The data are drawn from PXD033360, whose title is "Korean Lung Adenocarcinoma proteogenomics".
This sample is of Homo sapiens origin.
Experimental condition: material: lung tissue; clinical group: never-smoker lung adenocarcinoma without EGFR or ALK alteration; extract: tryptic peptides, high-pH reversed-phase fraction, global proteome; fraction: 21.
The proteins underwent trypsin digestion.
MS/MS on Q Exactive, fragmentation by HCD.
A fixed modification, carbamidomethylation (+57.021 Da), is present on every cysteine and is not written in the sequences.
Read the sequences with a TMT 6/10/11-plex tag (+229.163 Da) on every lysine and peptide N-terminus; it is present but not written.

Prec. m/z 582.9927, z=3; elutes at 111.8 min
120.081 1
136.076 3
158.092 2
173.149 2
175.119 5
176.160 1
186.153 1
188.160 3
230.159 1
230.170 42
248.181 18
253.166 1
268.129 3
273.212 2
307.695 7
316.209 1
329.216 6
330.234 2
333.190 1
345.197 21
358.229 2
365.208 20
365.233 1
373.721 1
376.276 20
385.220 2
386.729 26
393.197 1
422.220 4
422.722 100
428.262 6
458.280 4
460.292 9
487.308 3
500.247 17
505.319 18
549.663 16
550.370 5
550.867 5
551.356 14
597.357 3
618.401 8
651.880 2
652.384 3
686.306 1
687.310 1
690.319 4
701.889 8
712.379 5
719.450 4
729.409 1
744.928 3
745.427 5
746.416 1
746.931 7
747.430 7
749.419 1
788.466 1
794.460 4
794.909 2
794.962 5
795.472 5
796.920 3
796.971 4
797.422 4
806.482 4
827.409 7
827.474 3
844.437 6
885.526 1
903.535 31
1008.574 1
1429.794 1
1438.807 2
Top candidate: DLRDDPSTIEK, 0.99
Modified residues: only the fixed ones
Theoretical neutral mass: 1745.9565 Da
Intensity explained: 61%
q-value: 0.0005
Species: Homo sapiens
Precursor neutral mass: 1745.956 Da
Peptide ends: one end was not made by the enzyme
Order taken from the database: none
Peaks accounted for: {"intact tag": 230.170, "y2++": 253.166, "b3++": 307.695, "b1": 345.197, "b4++": 365.208, "y1": 376.276, "LRD internal": 385.220, "b5++": 422.722, "b2": 458.280, "y2-H2O": 487.308, "LRDD internal": 500.247, "y2": 505.319, "b3-NH3": 597.357, "y3": 618.401, "y10++": 701.889, "b4-NH3": 712.379, "y4": 719.450, "b4": 729.409, "y5-H2O": 788.466, "y5": 806.482, "b5-NH3": 827.409, "b5": 844.437, "y6-H2O": 885.526, "y6": 903.535}